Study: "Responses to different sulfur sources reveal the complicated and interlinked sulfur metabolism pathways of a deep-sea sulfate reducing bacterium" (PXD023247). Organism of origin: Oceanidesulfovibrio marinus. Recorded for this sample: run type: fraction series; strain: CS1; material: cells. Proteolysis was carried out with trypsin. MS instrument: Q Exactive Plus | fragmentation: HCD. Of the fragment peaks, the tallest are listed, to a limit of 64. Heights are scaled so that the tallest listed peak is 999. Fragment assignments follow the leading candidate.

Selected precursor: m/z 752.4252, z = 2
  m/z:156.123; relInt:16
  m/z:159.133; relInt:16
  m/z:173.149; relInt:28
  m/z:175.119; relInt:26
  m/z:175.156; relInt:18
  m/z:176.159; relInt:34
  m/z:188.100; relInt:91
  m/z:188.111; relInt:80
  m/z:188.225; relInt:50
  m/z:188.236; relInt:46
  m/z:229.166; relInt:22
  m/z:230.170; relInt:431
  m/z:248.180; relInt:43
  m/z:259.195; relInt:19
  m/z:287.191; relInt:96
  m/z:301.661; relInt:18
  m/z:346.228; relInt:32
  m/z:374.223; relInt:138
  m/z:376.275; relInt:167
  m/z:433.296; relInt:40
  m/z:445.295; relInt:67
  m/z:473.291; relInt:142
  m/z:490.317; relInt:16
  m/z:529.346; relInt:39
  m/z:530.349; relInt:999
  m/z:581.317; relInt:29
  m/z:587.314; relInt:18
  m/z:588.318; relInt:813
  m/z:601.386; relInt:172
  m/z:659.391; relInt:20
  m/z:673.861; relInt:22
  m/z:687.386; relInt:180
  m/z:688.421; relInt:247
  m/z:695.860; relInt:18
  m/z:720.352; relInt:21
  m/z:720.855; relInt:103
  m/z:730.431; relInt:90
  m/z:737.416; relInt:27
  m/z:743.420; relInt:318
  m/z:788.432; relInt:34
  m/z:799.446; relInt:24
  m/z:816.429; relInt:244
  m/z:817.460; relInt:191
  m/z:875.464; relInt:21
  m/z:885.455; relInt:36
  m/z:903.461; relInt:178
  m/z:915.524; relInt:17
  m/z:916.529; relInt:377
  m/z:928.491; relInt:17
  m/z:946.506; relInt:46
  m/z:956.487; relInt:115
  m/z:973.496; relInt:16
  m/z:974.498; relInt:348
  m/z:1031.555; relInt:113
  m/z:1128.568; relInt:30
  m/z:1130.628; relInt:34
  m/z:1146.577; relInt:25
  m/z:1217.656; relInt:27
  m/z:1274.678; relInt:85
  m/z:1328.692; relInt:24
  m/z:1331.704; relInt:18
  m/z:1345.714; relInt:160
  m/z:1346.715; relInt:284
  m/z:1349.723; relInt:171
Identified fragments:
- y1, 376.28
- y2, 433.30
- y3, 530.35
- y4, 601.39
- y5, 688.42
- y6, 817.46
- y7, 916.53
- y8, 1031.56
- y9, 1130.63
- y10, 1217.66
- b1, 287.19
- b2, 374.22
- b3, 473.29
- b4, 588.32
- b5, 687.39
- b6, 816.43
- b7, 903.46
- b8, 974.50
- b10, 1128.57
- y6-18, 799.45
- b7-18, 885.46
- b8-18, 956.49
- a1, 259.20
- a2, 346.23
- a3, 445.30
- a5, 659.39
- a6, 788.43
- a7, 875.46
- a8, 946.51
- precursor-18^2, 743.42
- whole tag, 230.17
Ranked matches:
#1 (+229.16)-GSVDVESAPGK(+229.16) - 0.99
Theoretical neutral mass: 1502.8346 Da; Intensity explained: 77%; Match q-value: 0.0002; Observed mass: 1502.836 Da; Order not fixed by the main ion series: none